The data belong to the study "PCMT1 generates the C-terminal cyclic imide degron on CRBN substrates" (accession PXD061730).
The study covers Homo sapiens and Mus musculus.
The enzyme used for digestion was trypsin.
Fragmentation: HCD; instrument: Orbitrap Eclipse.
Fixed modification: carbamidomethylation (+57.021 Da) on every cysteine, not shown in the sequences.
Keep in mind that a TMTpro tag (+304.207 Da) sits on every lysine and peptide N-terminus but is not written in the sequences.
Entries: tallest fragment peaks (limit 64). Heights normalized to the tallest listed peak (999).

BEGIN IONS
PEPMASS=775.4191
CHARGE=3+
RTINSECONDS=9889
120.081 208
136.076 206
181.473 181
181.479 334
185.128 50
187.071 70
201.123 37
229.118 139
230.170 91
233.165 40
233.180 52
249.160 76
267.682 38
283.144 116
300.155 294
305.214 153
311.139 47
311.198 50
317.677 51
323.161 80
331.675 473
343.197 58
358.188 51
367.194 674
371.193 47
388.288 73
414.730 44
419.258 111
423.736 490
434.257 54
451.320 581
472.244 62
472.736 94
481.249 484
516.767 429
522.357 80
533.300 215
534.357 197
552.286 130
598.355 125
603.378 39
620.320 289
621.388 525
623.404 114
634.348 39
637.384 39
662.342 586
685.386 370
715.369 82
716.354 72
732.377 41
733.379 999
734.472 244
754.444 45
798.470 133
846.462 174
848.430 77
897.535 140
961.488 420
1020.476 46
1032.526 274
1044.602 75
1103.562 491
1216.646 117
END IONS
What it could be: {"NNEALDAALFYLSM(+15.99)K": "99%"}
Matched intensity: 61% | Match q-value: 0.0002 | Protein: DmX-like protein 2 (Dmxl2, Q8BPN8) | Position in protein: 1659-1673 | Species: Mus musculus | Order not shown by the fragments: F10-Y11
Fragment matches:
733.379,b4
662.342,b3
451.320,y1
621.388,y3-CH4SO
1103.562,b8
961.488,b6
685.386,y3
300.155,int(ALD)
1032.526,b7
734.472,y4-CH4SO
533.300,b2
120.081,imm. F
136.076,imm. Y
534.357,y2-CH4SO
846.462,b5
305.214,cleaved tag
897.535,y5-CH4SO
229.118,int(LD)
798.470,y4
598.355,y2
1216.646,b9
283.144,int(FY-CO)
419.258,b1
715.369,b4-H2O
1044.602,y6-CH4SO
716.354,b4-NH3
187.071,int(DA)
343.197,y3 2+
311.198,y3-CH4SO 2+
185.128,int(AL)
311.139,int(FY)
371.193,int(ALDA)
634.348,a3
201.123,int(LS)